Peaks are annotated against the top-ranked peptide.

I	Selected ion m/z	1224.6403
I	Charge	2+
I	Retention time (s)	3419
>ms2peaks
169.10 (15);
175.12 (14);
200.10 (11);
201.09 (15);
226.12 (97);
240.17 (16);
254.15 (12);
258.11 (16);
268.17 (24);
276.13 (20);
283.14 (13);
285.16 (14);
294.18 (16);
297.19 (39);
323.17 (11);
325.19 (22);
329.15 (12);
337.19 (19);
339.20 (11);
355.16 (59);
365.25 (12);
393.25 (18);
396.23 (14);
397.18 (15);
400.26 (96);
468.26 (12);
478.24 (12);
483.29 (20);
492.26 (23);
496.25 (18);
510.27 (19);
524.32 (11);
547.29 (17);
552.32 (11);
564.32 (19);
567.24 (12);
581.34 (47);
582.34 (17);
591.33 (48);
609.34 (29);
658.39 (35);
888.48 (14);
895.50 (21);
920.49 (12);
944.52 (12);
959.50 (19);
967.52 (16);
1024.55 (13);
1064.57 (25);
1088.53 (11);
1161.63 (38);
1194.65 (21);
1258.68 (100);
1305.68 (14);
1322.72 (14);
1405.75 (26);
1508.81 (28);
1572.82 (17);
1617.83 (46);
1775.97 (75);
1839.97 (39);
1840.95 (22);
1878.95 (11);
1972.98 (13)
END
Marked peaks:
400.26: y4
547.29: y5
959.50: y9
1088.53: y10
1572.82: y15
1839.97: y18
920.49: y18++
226.12: b3
325.19: b4
496.25: b7
609.34: b8
483.29: y5-CH4SO
895.50: y9-CH4SO
1024.55: y10-CH4SO
1194.65: y12-CH4SO
1322.72: y13-CH4SO
1508.81: y15-CH4SO
1775.97: y18-CH4SO
888.48: y18-CH4SO++
478.24: b7-H2O
591.33: b8-H2O
297.19: a4
468.26: a7
581.34: a8
254.15: int PGV
268.17: int PAV
285.16: int VQG
Call: GPAVGGGLPGISVQGLEGNLQM(+15.99)PGVK, probability 90%
PTMs: oxidation on M22
Share of listed intensity explained: 50%
Cleavages seen: 9 of 25
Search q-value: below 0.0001

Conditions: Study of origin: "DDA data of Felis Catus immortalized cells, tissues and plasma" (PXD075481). Taxonomy: Felis catus. Recorded for this sample: material: brain tissue; health: healthy. The protease used was trypsin. Acquisition: HCD on Q Exactive HF.